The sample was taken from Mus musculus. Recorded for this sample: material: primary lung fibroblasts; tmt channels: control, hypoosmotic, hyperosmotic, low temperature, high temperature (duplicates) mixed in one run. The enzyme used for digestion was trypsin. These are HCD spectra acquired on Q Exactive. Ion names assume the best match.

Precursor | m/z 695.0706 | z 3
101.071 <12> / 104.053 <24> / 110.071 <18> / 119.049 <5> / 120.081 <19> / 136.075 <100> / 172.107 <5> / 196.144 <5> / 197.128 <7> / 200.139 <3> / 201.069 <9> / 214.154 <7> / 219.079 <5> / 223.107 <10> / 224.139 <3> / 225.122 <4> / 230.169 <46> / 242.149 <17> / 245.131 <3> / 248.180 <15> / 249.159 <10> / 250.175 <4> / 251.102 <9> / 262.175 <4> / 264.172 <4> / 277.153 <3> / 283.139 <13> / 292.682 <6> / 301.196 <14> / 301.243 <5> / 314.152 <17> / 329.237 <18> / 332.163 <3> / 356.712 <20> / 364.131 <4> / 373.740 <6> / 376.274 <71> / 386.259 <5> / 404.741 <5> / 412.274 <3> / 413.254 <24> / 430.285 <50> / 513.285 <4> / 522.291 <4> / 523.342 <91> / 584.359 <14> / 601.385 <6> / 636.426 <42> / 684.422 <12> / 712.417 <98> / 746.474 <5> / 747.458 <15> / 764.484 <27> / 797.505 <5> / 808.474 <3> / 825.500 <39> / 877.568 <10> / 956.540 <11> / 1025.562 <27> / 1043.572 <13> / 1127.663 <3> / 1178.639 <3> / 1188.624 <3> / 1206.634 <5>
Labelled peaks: 101.071 = Q immonium | 104.053 = M immonium | 120.081 = F immonium | 136.075 = Y immonium | 201.069 = int MS-H2O | 214.154 = int QL-CO | 219.079 = int MS | 223.107 = int SY-CO | 230.169 = intact tag | 242.149 = int QL | 245.131 = int LM | 249.159 = int YI-CO | 251.102 = int SY | 262.175 = y2²⁺ | 277.153 = int YI | 283.139 = int PGQ | 301.243 = a1 | 314.152 = int LMS-H2O | 329.237 = b1 | 332.163 = int LMS | 376.274 = y1 | 412.274 = b2-H2O | 430.285 = b2 | 523.342 = y2 | 584.359 = b4 | 636.426 = y3 | 684.422 = a5 | 712.417 = b5 | 746.474 = y4-H2O | 747.458 = y4-NH3 | 764.484 = y4 | 797.505 = a6 | 808.474 = b6-NH3 | 825.500 = b6 | 877.568 = y5 | 956.540 = b7 | 1025.562 = b8-H2O | 1043.572 = b8 | 1127.663 = y7 | 1178.639 = a9 | 1188.624 = b9-H2O | 1206.634 = b9
Sequences that fit:
  [+229.1629]-VTPGQLMSYIQLFK[+229.1629] (confident, 99%)
Modified residues: a TMT 6/10/11-plex tag on the N-terminus and a TMT 6/10/11-plex tag on K14
Formula: C92[13C]8H161N19[15N]2O24S
Mass error: -2.6 ppm
Intensity explained: 84%
Protein: Sec1 family domain-containing protein 2 (Scfd2, Q8BTY8)
Position in protein: 381-394
Taxon: Mus musculus
Neutral mass: 2082.190 Da